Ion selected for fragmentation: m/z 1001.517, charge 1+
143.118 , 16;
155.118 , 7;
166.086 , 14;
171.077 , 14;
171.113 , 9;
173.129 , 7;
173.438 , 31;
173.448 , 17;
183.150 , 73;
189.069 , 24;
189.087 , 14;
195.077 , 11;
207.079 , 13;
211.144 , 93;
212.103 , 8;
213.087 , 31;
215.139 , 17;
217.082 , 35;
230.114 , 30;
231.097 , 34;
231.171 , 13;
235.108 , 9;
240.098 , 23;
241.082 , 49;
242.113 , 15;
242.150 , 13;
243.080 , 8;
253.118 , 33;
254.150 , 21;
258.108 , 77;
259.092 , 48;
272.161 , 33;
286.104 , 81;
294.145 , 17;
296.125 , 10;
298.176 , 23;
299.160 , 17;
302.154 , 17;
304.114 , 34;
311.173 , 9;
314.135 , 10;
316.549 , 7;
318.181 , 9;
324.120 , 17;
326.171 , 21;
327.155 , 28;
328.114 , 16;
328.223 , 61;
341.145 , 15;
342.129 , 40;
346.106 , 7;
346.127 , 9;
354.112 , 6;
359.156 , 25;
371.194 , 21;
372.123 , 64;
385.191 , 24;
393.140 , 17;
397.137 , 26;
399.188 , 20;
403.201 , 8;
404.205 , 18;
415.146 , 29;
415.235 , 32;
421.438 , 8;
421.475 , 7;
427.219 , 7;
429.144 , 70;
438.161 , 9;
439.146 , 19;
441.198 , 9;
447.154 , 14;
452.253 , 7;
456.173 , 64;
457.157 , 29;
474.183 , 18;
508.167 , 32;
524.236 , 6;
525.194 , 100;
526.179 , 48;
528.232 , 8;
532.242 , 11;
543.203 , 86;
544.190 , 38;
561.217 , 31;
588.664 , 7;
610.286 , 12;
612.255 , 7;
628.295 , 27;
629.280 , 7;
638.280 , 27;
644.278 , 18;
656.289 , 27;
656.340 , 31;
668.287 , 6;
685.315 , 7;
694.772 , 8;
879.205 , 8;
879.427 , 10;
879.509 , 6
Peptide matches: {"QETDSIPLV": 0.99}
Molecular formula: C43H72N10O17
Matched intensity: 27%
Backbone bonds with an ion: 6 of 8
Protein match: Ankyrin repeat and BTB/POZ domain-containing protein 1 (ABTB1, Q969K4)
Protein positions: 432-440
Peak annotations: 231.171 [y2], 328.223 [y3], 258.108 [b2], 359.156 [b3], 474.183 [b4], 561.217 [b5], 456.173 [b4-18], 457.157 [b4-17], 543.203 [b5-18], 544.190 [b5-17], 656.289 [b6-18], 230.114 [a2], 286.104 [int TDS-18], 298.176 [int SIP], 304.114 [int TDS], 328.114 [int ETD-18], 346.127 [int ETD]

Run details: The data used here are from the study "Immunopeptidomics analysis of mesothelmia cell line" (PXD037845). Species: Homo sapiens. Peptides analyzed as is, no protease digest. Measured on Orbitrap Fusion.